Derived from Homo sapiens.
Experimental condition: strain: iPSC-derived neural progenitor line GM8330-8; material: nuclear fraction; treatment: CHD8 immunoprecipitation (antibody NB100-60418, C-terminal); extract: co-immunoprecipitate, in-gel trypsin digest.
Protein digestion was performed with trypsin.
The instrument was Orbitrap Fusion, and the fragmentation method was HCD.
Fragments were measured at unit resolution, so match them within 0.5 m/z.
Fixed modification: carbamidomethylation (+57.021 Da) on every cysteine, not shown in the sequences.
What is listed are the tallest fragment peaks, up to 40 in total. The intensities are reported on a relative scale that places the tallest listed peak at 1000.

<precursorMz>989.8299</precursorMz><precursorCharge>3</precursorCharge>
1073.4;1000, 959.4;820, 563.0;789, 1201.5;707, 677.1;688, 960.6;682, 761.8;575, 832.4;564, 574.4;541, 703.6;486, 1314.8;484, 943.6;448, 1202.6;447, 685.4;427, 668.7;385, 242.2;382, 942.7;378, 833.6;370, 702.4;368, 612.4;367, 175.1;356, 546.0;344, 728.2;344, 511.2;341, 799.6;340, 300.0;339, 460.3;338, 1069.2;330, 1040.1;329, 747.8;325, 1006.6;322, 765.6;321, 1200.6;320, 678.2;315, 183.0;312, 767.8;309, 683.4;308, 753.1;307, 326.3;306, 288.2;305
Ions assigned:
175.1 → y1+
288.2 → y2+
460.3 → y4+
574.4 → y5+
703.6 → y6+
832.4 → y7+
1073.4 → y9+
1201.5 → y10+
1314.8 → y11+
683.4 → b6+
563.0 → b10++
612.4 → b11++
677.1 → b12++
1202.6 → y10+ 13C
Candidate sequences: {"ETIMAHQPTDVESTLLQLQEQ(+0.98)NTAIR": 0.80, "ETIMAHQPTDVESTLLQLQ(+0.98)EQNTAIR": 0.05}
Protein: Cytospin-A (SPECC1L, Q69YQ0); Residues: 229-254; Species: Homo sapiens; Observed mass: 2966.468 Da